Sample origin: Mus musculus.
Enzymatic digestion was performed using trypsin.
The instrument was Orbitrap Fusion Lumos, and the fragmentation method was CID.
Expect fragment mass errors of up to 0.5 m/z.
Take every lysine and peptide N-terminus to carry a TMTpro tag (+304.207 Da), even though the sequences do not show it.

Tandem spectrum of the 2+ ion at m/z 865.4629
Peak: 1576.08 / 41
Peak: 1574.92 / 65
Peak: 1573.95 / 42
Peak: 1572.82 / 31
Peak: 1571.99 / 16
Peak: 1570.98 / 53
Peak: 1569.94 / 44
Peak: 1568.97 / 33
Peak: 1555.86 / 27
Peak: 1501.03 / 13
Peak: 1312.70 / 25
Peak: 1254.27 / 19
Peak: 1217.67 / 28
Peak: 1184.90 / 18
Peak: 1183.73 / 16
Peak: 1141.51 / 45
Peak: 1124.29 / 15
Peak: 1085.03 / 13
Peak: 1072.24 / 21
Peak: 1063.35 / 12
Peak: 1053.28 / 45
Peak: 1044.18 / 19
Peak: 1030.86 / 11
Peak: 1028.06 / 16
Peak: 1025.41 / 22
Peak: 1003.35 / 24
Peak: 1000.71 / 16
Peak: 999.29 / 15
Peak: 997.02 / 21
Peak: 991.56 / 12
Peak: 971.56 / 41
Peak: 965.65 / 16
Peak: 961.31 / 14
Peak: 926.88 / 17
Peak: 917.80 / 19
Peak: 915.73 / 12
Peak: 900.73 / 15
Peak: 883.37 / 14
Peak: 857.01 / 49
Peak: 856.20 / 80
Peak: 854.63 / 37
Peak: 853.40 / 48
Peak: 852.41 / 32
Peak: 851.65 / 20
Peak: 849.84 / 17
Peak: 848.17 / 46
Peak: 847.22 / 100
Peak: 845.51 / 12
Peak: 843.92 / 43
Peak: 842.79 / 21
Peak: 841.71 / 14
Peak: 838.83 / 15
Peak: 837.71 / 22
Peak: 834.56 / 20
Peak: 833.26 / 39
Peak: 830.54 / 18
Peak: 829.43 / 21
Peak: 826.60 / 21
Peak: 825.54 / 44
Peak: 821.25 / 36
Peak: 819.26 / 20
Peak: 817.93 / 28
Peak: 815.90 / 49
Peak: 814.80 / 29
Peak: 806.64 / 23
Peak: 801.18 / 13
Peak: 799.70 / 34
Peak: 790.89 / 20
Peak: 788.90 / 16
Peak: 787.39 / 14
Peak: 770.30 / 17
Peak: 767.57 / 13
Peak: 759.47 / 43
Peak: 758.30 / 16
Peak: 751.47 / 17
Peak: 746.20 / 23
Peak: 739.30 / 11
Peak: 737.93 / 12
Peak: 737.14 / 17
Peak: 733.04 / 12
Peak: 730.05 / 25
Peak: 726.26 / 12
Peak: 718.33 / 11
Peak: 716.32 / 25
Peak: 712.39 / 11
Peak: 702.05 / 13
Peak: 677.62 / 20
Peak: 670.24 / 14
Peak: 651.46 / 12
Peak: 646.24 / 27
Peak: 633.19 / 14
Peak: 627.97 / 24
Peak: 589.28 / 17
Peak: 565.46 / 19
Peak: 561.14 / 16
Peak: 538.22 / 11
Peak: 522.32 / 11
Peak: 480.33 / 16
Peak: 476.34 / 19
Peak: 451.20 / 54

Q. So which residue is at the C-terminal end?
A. Arginine, i.e. R.

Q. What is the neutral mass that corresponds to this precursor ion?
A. Using (m/z − 1.00728) × 2, the mass is 1728.911 Da.

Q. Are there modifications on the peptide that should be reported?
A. No.

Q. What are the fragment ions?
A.
565.46	y4
712.39	y5 +F
799.70	y6 +S
451.20	y7++ +T
971.56	y8 +A
1141.51	y10 +GL
627.97	y11++ +L
476.34	b2 +GN
589.28	b3 +L
646.24	b4 +G
759.47	b5 +L
1312.70	b10
1555.86	b12 +NE
1000.71	b8-H2O
856.20	precursor-H2O++

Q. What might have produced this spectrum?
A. GNLGLATSFFNER (99%)

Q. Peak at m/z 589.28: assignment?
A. Peak m/z 589.28 -> b3: the first 3 residues (GNL), charge 1+.

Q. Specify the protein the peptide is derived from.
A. Putative ATP-dependent RNA helicase Pl10 (D1Pas1, P16381), residues 535 to 547 (other genes whose proteins hold it: 2).

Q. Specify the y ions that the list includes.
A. y4, y5, y6, y7, y8, y10 and y11.